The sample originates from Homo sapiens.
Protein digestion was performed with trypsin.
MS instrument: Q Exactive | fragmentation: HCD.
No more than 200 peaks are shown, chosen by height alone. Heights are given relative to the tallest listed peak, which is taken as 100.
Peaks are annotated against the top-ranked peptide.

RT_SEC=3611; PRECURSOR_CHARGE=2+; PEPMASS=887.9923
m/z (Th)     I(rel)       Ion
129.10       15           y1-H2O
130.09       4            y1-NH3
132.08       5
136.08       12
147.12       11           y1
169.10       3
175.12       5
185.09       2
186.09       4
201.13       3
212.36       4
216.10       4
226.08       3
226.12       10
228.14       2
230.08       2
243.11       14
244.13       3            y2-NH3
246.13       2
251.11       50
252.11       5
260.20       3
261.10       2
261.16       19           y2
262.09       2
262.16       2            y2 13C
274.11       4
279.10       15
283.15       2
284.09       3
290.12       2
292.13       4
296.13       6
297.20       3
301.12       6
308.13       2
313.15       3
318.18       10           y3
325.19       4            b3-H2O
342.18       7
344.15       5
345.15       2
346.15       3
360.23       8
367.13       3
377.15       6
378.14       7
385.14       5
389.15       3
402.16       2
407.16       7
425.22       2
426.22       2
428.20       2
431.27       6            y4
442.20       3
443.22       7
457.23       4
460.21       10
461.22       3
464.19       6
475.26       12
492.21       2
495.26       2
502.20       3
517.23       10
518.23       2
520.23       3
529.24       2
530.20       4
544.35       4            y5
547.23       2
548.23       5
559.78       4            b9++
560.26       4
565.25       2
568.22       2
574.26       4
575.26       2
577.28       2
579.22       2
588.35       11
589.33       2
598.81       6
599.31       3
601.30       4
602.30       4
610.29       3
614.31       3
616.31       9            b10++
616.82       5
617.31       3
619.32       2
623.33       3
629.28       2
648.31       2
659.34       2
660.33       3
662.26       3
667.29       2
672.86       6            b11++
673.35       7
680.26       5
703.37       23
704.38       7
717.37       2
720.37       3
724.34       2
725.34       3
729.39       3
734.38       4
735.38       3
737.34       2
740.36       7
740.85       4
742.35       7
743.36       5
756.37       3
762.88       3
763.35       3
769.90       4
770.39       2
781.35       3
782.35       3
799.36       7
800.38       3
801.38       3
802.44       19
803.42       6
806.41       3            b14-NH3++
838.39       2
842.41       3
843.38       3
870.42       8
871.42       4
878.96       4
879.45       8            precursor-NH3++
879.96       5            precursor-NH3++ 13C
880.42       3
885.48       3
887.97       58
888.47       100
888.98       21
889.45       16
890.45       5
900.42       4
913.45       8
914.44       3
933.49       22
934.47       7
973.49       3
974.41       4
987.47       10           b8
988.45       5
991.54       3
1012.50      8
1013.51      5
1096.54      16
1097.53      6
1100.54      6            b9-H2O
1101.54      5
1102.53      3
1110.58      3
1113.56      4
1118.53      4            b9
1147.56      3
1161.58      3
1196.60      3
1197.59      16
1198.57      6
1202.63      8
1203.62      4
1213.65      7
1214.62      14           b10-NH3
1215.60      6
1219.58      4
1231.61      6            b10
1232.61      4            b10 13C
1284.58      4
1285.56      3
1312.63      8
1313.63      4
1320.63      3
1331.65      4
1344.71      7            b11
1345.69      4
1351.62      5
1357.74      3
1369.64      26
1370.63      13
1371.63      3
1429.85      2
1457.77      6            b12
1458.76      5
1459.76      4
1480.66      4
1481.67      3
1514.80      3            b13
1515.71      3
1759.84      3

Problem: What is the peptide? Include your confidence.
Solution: VKDRDEFPMILIGNK (near certain)

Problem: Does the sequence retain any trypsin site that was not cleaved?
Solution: It contains 2, located after K2 and R4.

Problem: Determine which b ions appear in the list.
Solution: b8, b9, b10, b11, b12 and b13.

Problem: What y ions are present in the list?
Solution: y1, y2, y3, y4 and y5.

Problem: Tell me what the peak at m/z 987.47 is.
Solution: The ion at m/z 987.47 is b8, corresponding to the first 8 residues (VKDRDEFP), charge 1+.